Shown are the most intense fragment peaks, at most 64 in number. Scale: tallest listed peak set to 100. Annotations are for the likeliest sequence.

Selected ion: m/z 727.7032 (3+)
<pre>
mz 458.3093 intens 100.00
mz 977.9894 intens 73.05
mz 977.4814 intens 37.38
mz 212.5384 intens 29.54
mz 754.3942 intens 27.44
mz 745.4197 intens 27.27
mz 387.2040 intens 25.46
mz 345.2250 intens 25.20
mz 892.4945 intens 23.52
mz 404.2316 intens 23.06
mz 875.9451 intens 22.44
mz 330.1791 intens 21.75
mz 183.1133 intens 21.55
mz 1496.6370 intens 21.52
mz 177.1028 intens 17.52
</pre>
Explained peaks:
- y3, 345.2250
- y4, 458.3093
- y7, 745.4197
- y8, 892.4945
- y18^2+, 977.4814
- y18^2+ M+1, 977.9894
ID: AGVGFAGDLRDETFATDIVAR [0.90]
Elemental formula: C95H149N27O32; Bond coverage: 5 of 20; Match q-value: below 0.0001; Residues whose order the peaks leave open: A1-V3, G4-T13, A15-D17, V19-R21

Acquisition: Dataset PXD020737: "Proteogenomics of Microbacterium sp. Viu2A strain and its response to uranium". In terms of species, the sample is from Microbacterium sp. Sample conditions: strain: Viu2A. Proteolysis: trypsin. The data come from Q Exactive HF.